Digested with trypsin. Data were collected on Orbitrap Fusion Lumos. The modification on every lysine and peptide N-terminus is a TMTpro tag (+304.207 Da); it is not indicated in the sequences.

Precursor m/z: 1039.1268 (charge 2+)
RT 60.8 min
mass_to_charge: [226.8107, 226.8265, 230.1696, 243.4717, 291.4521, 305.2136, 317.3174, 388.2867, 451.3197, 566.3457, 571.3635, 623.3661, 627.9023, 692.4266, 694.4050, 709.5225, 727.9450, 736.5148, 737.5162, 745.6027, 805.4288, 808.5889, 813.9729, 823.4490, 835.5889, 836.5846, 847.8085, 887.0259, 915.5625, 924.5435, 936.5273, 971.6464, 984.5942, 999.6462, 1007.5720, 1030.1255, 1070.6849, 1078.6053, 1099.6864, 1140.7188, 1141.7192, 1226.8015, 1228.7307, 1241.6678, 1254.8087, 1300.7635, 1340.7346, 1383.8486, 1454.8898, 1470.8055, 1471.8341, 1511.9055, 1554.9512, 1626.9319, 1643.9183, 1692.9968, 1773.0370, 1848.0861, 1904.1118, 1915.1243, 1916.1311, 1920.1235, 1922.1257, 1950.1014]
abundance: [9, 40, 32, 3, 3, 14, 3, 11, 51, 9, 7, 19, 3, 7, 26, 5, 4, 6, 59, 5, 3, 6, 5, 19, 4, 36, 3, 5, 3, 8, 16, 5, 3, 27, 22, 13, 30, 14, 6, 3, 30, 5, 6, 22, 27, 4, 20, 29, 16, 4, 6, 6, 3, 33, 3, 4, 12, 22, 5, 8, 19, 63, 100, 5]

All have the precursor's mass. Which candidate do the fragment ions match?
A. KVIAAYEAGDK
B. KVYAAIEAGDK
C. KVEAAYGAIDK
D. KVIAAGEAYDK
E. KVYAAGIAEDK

B; KVYAAIEAGDK. The number of matched b and y ions is 18 for A, 25 for B, 9 for C, 9 for D and 16 for E.

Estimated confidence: high, 99%
Fragment annotation:
451.3197  y1+
566.3457  y2+
623.3661  y3+
694.4050  y4+
823.4490  y5+
936.5273  y6+
1007.5720  y7+
1078.6053  y8+
1241.6678  y9+
1340.7346  y10+
737.5162  b1+
836.5846  b2+
999.6462  b3+
1070.6849  b4+
1141.7192  b5+
571.3635  b5++
1254.8087  b6+
627.9023  b6++
1383.8486  b7+
692.4266  b7++
1454.8898  b8+
727.9450  b8++
1511.9055  b9+
1626.9319  b10+
813.9729  b10++
805.4288  y5-H2O+
709.5225  a1+
808.5889  a2+
971.6464  a3+
1226.8015  a6+
1030.1255  precursor-H2O++
305.2136  intact tag